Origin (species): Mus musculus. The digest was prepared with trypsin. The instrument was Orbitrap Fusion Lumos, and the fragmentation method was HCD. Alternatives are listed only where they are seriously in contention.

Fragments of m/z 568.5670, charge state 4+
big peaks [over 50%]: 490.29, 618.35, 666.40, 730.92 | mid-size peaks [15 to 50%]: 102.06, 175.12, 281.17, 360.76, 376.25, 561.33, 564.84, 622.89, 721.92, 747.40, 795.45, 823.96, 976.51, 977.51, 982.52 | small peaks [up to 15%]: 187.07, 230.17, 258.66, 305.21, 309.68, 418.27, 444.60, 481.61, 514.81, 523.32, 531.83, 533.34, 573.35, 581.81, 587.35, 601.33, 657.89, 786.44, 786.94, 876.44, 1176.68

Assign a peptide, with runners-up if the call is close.
[TMTpro]-ANAGEESVM[Oxidation]NLDK[TMTpro]LR
Assignment confidence: 0.90

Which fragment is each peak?
175.12	y1
360.76	y3++
418.27	y4++
531.83	y6++
376.25	b1
490.29	b2
561.33	b3
618.35	b4
747.40	b5
876.44	b6
523.32	y6-NH3++
601.33	b4-NH3
533.34	a3
187.07	internal GE
102.06	immonium E
305.21	cleaved tag

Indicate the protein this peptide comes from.
Succinate dehydrogenase [ubiquinone] flavoprotein subunit, mitochondrial (Sdha, Q8K2B3), residues 486 to 500.

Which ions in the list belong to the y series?
y1, y3, y4 and y6.

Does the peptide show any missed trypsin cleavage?
Missed after K13; count 1.

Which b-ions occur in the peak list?
b1, b2, b3, b4, b5 and b6.